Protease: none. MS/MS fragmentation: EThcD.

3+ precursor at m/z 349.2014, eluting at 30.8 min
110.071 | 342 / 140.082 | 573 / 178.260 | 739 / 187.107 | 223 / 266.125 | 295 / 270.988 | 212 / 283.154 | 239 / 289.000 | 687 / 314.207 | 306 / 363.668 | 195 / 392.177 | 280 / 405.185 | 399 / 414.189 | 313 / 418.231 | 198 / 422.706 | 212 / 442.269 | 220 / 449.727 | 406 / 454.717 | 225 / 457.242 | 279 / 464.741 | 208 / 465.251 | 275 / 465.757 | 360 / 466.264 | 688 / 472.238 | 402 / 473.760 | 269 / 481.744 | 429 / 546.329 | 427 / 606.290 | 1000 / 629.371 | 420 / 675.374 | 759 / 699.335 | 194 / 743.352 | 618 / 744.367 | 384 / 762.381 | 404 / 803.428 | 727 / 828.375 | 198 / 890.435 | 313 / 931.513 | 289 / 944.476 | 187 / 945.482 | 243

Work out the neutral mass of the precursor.
In daltons, 1044.582, from (m/z − 1.00728) × 3.

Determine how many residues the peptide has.
Peptide length = 9 residues.

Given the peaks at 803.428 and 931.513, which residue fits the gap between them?
Here the gap is 128.085, a match for lysine (K) with its residue mass of 128.095.

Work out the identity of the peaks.
y8++: 473.76
z5+: 629.37
z8++ +SVD: 465.76
b2+ +VS: 187.11
c4+: 418.23
c5+ +K: 546.33
c6+ +E: 675.37
c7+ +Q: 803.43
c8+ +K: 931.51
c8++: 466.26
y8-NH3++: 465.25
internal-VDKE: 472.24

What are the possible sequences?
VSVDKEQKL
Confidence: very high
Other contenders: none

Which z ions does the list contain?
z5 and z8.

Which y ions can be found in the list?
y8.